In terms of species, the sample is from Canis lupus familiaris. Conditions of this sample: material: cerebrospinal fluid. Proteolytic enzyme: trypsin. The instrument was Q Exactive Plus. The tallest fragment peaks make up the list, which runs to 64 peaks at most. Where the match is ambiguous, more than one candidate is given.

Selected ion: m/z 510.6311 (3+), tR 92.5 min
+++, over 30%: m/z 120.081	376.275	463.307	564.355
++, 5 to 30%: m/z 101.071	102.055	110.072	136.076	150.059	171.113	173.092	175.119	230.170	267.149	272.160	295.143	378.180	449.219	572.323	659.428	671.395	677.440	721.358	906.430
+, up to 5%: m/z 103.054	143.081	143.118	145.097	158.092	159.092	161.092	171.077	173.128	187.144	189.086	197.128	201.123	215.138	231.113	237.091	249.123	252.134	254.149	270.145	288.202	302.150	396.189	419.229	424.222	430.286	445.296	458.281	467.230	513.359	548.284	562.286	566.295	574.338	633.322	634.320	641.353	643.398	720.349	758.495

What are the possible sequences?
  FFTAVSTVLTSK[TMT6plex] | 0.99

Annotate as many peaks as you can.
120.081 imm F | 463.307 y2 | 564.355 y3 | 376.275 y1 | 230.170 tag ion | 267.149 a2 | 677.440 y4 | 173.092 internal-TA | 295.143 b2 | 378.180 b3-H2O | 659.428 y4-H2O | 449.219 b4-H2O | 171.113 internal-AV | 272.160 internal-TAV | 171.077 internal-ST-H2O | 396.189 b3 | 187.144 internal-LT-CO | 189.086 internal-ST | 467.230 b4 | 145.097 internal-TA-CO | 143.118 internal-AV-CO | 201.123 internal-TV | 173.128 internal-TV-CO | 197.128 internal-LT-H2O | 419.229 internal-FTAV | 249.123 internal-FT | 254.149 internal-TAV-H2O | 231.113 internal-FT-H2O | 161.092 internal-ST-CO | 215.138 internal-LT | 548.284 b5-H2O | 758.495 y5-H2O | 566.295 b5 | 445.296 y2-H2O

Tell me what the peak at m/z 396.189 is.
m/z 396.189 is b3: the first 3 residues (FFT), charge 1+.